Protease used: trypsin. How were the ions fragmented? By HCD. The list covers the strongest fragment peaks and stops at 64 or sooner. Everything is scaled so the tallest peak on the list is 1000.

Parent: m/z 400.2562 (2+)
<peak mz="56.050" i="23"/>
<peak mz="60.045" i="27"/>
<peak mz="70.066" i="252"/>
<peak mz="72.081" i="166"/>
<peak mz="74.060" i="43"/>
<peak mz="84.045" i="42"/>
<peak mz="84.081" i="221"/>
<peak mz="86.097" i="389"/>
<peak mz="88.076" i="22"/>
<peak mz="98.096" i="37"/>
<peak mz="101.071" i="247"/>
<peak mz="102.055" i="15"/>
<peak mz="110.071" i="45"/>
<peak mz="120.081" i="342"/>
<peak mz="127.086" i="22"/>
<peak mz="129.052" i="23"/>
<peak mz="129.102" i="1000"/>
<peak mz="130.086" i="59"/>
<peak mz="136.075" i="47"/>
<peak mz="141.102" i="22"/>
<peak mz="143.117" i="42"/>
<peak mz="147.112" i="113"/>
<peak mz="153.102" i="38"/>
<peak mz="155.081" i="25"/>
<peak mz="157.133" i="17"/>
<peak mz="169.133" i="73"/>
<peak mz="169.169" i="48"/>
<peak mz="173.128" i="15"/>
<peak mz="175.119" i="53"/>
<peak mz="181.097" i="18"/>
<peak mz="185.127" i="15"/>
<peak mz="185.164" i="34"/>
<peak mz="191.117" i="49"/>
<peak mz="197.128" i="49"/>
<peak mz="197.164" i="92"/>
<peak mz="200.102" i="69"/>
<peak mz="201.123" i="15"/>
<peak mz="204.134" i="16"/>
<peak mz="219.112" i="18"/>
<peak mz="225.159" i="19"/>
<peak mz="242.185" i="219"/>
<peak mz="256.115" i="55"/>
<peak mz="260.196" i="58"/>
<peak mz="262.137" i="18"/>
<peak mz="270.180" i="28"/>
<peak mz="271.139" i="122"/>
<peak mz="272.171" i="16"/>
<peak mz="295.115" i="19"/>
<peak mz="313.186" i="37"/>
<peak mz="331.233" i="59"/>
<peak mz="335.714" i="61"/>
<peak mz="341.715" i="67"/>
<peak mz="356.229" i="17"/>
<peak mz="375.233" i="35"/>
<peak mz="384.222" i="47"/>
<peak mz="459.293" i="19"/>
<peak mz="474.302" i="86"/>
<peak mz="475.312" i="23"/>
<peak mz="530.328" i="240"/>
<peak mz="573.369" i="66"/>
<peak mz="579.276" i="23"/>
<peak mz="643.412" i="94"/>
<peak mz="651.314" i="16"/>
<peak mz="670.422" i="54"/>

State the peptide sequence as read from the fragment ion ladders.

Precursor: m/z 400.2562; charge: 2+; neutral mass: 798.498 Da.

y ladder from the C-terminus, baseline water + proton = 19.018:
y1 147.112: +128.094 = K
y2 260.196: +113.084 = L/I
y3 331.233: +71.037 = A
y4 459.293: +128.060 = Q
y5 530.328: +71.035 = A
From: last y ion; to: whole peptide (MH+); difference: 269.18 = a gap that could be L/I + R

From these steps alone: (269.18 Da)AQALK. L is written for L/I.

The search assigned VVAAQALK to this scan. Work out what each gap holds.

VVA weighs 269.174, for the gap of 269.18.
The peptide's calculated mass is 798.496 Da.

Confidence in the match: 0.98
Peak annotations: 72.081 immonium V, 84.045 immonium Q-NH3, 84.081 immonium K-NH3, 86.097 immonium L/I, 101.071 immonium Q, 129.102 y1-H2O, 130.086 y1-NH3, 147.112 y1, 242.185 a3, 260.196 y2, 270.180 b3, 271.139 AAQ internal, 313.186 QAL internal, 331.233 y3, 384.222 AQAL internal, 459.293 y4, 530.328 y5